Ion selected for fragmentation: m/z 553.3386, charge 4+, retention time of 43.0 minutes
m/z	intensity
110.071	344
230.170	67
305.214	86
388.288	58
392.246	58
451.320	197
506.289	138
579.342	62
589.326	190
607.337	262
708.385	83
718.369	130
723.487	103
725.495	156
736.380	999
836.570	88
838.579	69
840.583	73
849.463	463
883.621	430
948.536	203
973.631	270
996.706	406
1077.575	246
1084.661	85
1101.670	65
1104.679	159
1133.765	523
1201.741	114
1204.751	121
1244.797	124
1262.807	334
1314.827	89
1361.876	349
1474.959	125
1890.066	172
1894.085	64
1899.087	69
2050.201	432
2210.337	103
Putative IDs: {"(tmtpro)-SNTEIVEHIK(tmtpro)K(tmtpro)": "99%"}
Mods: a TMTpro tag on the N-terminus, a TMTpro tag on K10 and a TMTpro tag on K11; Elemental formula: C80[13C]21H171N19[15N]6O28; Calculated mass: 2209.3252 Da; Protein match: Small ribosomal subunit protein mS25 (Mrps25, Q4QR80); Precursor neutral mass: 2209.325 Da; Stretches of unproven order: none
Labelled peaks:
  451.320 y1
  883.621 y2
  996.706 y3
  1133.765 y4
  1262.807 y5
  1361.876 y6
  1474.959 y7
  392.246 b1
  506.289 b2
  607.337 b3
  736.380 b4
  849.463 b5
  948.536 b6
  1077.575 b7
  1244.797 y5-H2O
  589.326 b3-H2O
  718.369 b4-H2O
  579.342 a3
  708.385 a4
  2210.337 precursor
  110.071 immonium H
  305.214 tag ion

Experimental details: Source organism: Rattus norvegicus. Recorded for this sample: material: hippocampus; time: aged (70 weeks old at start); tmt mix: ethanol gavage and water gavage rats; fraction: 17. Protease: trypsin. Measurements were performed with Q Exactive HF as the instrument.